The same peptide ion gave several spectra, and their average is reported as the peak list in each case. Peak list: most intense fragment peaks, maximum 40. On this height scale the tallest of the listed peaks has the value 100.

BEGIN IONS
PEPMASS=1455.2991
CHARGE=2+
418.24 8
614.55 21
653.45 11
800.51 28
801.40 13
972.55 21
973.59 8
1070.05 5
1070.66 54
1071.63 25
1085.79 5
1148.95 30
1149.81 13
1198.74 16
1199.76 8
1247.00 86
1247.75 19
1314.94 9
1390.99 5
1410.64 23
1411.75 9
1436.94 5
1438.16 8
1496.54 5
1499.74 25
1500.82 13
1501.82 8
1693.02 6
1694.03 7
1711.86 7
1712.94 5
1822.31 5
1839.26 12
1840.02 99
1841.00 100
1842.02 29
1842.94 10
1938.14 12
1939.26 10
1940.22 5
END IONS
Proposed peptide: (itraq8)-IPVPFPDPAGDTTVLIGDWYK(itraq8) (prob. 0.90)
Modifications: an iTRAQ 8-plex tag on the N-terminus and an iTRAQ 8-plex tag on K21
Share of listed intensity explained: 76%
Cleavages seen: 8 of 20
Order not shown by the fragments: P2-V3, P4-D7, P8-D11, T12-V14, G17-D18, W19-K21
Peak identities: 1841.00 -> y14 isotope, 1840.02 -> y14, 1247.00 -> y20++, 1070.66 -> b7, 1148.95 -> y18++, 800.51 -> y3, 1071.63 -> b7 isotope, 1499.74 -> y10, 972.55 -> y5, 614.55 -> b3 or y2, 1198.74 -> y7, 1500.82 -> y10 isotope, 801.40 -> y3 isotope, 1938.14 -> b16, 1939.26 -> b16 isotope, 418.24 -> b1, 1199.76 -> y7 isotope, 973.59 -> y5 isotope, 1711.86 -> b14, 1694.03 -> b14-H2O, 1085.79 -> y6, 1712.94 -> b14 isotope

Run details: The sample was obtained from Arabidopsis thaliana. Fragmentation mode: CID. Fragment m/z values are accurate only to about 0.5.